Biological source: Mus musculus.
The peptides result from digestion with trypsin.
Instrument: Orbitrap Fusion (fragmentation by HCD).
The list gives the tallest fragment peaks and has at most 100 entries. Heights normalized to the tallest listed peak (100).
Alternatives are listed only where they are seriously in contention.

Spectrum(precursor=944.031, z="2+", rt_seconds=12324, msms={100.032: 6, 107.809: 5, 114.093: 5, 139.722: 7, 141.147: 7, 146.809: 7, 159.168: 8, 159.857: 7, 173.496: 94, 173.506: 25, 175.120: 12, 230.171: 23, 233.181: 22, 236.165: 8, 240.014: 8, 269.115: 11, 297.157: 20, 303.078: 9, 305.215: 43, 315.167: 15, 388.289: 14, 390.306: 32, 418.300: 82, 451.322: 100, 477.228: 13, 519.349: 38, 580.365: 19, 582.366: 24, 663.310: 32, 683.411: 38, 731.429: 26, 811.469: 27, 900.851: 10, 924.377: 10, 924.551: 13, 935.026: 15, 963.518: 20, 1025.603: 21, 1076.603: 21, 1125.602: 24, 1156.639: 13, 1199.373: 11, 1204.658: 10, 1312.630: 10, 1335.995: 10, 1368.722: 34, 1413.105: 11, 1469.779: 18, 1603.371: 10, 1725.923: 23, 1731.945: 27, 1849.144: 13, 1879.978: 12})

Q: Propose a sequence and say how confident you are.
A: [TMTpro]-ITPDMTLQTMK[TMTpro] - 99%

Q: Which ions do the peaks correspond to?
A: [(451.322, "y1"), (582.366, "y2"), (683.411, "y3"), (811.469, "y4"), (924.551, "y5"), (1025.603, "y6"), (1156.639, "y7"), (1368.722, "y9"), (1469.779, "y10"), (418.300, "b1"), (519.349, "b2"), (731.429, "b4"), (963.518, "b6"), (1076.603, "b7"), (1204.658, "b8"), (390.306, "a1"), (935.026, "prec-H2O++"), (305.215, "tag ion")]

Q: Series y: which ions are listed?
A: y1, y2, y3, y4, y5, y6, y7, y9 and y10.

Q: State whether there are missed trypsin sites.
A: The peptide contains none.